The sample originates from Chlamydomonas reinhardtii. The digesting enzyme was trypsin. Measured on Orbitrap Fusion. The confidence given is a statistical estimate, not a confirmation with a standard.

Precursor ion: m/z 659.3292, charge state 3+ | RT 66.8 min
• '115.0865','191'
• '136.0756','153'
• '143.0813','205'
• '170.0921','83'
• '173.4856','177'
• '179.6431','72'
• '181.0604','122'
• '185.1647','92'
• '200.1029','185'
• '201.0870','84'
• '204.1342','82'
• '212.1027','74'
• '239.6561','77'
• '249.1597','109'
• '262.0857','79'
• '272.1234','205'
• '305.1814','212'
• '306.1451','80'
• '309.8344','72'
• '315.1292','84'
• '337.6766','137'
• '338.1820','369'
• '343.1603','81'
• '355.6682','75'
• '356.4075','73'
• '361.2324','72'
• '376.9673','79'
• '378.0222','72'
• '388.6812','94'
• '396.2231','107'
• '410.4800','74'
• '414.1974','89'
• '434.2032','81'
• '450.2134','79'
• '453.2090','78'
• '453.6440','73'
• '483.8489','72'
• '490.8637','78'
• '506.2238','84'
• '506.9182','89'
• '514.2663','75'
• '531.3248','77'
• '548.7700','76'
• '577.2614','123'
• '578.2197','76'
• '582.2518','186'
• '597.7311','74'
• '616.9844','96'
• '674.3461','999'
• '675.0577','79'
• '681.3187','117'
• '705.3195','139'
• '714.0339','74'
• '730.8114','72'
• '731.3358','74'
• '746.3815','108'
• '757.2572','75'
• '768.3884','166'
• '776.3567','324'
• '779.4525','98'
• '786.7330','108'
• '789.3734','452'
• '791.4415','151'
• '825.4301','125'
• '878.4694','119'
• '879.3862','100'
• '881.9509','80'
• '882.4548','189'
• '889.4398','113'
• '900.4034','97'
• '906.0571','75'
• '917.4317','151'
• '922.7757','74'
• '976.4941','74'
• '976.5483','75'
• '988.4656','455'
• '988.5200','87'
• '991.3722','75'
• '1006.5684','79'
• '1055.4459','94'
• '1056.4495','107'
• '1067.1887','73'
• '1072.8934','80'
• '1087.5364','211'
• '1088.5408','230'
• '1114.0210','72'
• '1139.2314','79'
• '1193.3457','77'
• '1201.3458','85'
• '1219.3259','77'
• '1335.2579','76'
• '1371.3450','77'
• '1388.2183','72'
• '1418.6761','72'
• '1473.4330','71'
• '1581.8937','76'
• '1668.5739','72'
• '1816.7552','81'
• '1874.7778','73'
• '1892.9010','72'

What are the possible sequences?
AAEAYAQAIVAQDPNSATGK - 99%

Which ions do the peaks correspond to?
115.0865 → a2
136.0756 → imm. Y
143.0813 → b2
204.1342 → y2
272.1234 → b3
305.1814 → y3
306.1451 → int(AYA)
315.1292 → int(AQD)
337.6766 → y7++
343.1603 → b4
414.1974 → int(VAQD)
434.2032 → int(AYAQ)
450.2134 → y9-H2O++
506.2238 → b5
577.2614 → b6
674.3461 → y7
705.3195 → b7
776.3567 → b8
789.3734 → y8
889.4398 → b9
900.4034 → y9-NH3
917.4317 → y9
988.4656 → y10
1087.5364 → y11
1088.5408 → y11 isotope